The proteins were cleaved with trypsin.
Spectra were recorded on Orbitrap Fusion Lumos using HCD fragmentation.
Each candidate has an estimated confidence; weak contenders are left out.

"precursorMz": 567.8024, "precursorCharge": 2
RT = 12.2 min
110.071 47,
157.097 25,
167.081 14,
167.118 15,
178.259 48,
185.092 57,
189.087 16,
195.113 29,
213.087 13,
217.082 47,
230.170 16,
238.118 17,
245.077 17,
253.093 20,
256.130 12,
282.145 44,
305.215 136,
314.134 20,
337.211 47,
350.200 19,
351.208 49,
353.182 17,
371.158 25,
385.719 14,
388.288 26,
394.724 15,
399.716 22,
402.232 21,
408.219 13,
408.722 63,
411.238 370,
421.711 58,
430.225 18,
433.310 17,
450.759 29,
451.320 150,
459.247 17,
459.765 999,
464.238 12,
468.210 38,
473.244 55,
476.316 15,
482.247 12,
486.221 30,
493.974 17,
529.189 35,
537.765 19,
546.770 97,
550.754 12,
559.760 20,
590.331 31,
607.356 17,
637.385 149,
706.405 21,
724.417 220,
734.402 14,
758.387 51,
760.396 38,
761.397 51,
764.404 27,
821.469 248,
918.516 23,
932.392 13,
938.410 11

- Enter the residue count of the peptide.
  Residues: 8.

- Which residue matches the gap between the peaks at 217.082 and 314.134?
  The residue mass of proline (P) is 97.053, which matches the gap of 97.052.

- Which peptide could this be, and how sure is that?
  TDPPSADK(+304.21) (0.98)

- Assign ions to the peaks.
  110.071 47 ?,
157.097 25 internal PS-CO,
167.081 14 internal PS-H2O,
167.118 15 internal PP-CO,
178.259 48 ?,
185.092 57 internal PS,
189.087 16 a2,
195.113 29 internal PP,
213.087 13 internal DP,
217.082 47 b2,
230.170 16 ?,
238.118 17 internal PSA-H2O,
245.077 17 ?,
253.093 20 ?,
256.130 12 internal PSA,
282.145 44 internal PPS,
305.215 136 intact tag,
314.134 20 b3,
337.211 47 ?,
350.200 19 ?,
351.208 49 ?,
353.182 17 internal PPSA,
371.158 25 internal PSAD,
385.719 14 ?,
388.288 26 ?,
394.724 15 ?,
399.716 22 ?,
402.232 21 y5-H2O++,
408.219 13 ?,
408.722 63 ?,
411.238 370 y5++,
421.711 58 ?,
430.225 18 ?,
433.310 17 y1-H2O,
450.759 29 y6-H2O++,
451.320 150 y1,
459.247 17 ?,
459.765 999 y6++,
464.238 12 ?,
468.210 38 internal PPSAD,
473.244 55 ?,
476.316 15 ?,
482.247 12 ?,
486.221 30 ?,
493.974 17 ?,
529.189 35 ?,
537.765 19 ?,
546.770 97 ?,
550.754 12 ?,
559.760 20 ?,
590.331 31 ?,
607.356 17 ?,
637.385 149 y3,
706.405 21 y4-H2O,
724.417 220 y4,
734.402 14 ?,
758.387 51 ?,
760.396 38 ?,
761.397 51 ?,
764.404 27 ?,
821.469 248 y5,
918.516 23 y6,
932.392 13 ?,
938.410 11 ?

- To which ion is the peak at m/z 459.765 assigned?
  For m/z 459.765, the assignment is y6++: the last 6 residues (PPSADK), charge 2+.